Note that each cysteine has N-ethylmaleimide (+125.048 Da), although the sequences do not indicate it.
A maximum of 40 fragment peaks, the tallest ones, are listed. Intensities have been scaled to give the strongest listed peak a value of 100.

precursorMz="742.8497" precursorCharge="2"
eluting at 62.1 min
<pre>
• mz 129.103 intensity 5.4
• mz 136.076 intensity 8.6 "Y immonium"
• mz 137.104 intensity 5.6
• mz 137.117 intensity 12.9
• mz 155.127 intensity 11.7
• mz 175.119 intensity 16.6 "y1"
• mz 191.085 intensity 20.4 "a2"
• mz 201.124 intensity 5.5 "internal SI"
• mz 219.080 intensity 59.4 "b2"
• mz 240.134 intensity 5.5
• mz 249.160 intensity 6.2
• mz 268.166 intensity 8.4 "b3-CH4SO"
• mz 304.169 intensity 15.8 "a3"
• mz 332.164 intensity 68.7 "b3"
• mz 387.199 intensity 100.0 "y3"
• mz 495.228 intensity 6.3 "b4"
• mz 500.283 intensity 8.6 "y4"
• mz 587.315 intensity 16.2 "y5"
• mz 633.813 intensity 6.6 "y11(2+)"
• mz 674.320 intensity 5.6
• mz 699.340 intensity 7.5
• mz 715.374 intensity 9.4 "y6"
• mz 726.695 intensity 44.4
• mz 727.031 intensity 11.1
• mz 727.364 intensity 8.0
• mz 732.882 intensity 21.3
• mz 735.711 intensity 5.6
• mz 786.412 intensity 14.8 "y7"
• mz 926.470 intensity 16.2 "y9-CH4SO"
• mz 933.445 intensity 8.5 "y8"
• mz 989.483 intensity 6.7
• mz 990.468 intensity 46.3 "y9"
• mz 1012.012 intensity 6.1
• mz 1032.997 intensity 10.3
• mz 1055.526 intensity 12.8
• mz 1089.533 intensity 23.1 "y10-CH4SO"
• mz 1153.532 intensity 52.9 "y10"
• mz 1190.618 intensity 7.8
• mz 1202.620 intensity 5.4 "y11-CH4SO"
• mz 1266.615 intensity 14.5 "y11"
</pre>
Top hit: M[Oxidation]ALYGM[Oxidation]AQSIPDR
Confidence in the match: high, 99%
PTMs: oxidation on M1 and oxidation on M6 | Elemental formula: C62H101N17O21S2 | Calculated monoisotopic mass: 1483.6799 Da | Precursor error: +3.3 ppm | Intensity explained: 73% | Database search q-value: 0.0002 | Protein: Sphingosine-1-phosphate lyase (Sply, Q9V7Y2) | Location: 512-524 | Protein's organism: Drosophila melanogaster | Measured neutral mass: 1483.685 Da | Stretches of unproven order: M1-A2, P11-D12

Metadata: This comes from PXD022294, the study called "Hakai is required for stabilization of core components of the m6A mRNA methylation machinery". The biological source of the sample is Drosophila melanogaster. Conditions of this sample: strain: S2R+; material: cells; silac mix: Hakai knockdown (heavy) vs lacZ control knockdown (light), forward. For digestion, trypsin was used. Spectra from Q Exactive Plus, fragmentation method HCD.